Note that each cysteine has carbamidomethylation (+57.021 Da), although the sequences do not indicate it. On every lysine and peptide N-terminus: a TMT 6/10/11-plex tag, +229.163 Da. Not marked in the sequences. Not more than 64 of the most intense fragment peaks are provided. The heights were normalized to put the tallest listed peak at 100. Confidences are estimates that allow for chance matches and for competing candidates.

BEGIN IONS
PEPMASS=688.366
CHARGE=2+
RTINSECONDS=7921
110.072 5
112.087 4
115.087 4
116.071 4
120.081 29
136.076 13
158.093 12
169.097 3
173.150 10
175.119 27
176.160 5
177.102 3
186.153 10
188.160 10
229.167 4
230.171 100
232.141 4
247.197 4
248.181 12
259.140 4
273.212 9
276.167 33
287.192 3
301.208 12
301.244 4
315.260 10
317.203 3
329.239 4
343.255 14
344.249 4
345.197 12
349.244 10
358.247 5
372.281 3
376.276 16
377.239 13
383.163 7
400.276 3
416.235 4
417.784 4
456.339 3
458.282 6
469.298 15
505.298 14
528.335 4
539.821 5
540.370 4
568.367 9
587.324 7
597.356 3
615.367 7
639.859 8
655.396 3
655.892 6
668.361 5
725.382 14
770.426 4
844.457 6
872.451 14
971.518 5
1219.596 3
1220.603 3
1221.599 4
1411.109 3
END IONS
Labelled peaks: 112.09: R-17 immonium, 120.08: F immonium, 136.08: Y immonium, 158.09: y1-17, 175.12: y1, 230.17: cleaved tag, 259.14: y2-17, 276.17: y2, 349.24: a1, 377.24: b1, 505.30: b2, 668.36: b3, 725.38: b4, 844.46: a5, 872.45: b5, 971.52: b6
Interpretation: FQYGFVETR [0.99]
Modified residues: only the fixed ones
Molecular formula: C62[13C]4H95N14[15N]O17
Precursor neutral mass: 1374.717 Da
Order not fixed by the main ion series: none

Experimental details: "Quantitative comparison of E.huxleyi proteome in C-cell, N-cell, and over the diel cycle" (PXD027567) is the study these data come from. The sample material stems from Emiliania huxleyi. The proteins were cleaved with trypsin. The spectra come from Q Exactive HF, and fragmentation was by HCD.